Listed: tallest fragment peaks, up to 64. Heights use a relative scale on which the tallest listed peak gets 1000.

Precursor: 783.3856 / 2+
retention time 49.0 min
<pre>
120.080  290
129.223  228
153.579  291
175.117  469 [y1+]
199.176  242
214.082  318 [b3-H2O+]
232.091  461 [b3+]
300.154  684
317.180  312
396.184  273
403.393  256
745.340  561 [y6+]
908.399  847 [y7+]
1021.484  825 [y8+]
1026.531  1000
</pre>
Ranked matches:
1) SSGLSILYTSHNMR (90%)
Modified residues: none | Elemental formula: C66H108N20O22S | Theoretical neutral mass: 1564.7668 Da | Error: -6.5 ppm | Intensity explained: 49% | Cleavages seen: 5 of 13 | From protein: ABC-type transport system, ATP-binding component (NITMOv2_3673, A0A0K2GGH9) | Stretches of unproven order: S1-G3, L4-I6, T9-M13

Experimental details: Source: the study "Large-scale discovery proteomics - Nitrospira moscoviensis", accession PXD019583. Sample organism: Nitrospira moscoviensis. Sample conditions: run type: fraction series; strain: M-1; genome: NZ_CP011801.1; material: cells; medium: NOB mineral salts medium with nitrite; setting: membrane bioreactor, steady state; extract: soluble protein fraction, high pH reversed-phase fractionated; fraction: high pH fraction 8. The sample was digested using trypsin. Data acquired on Q Exactive.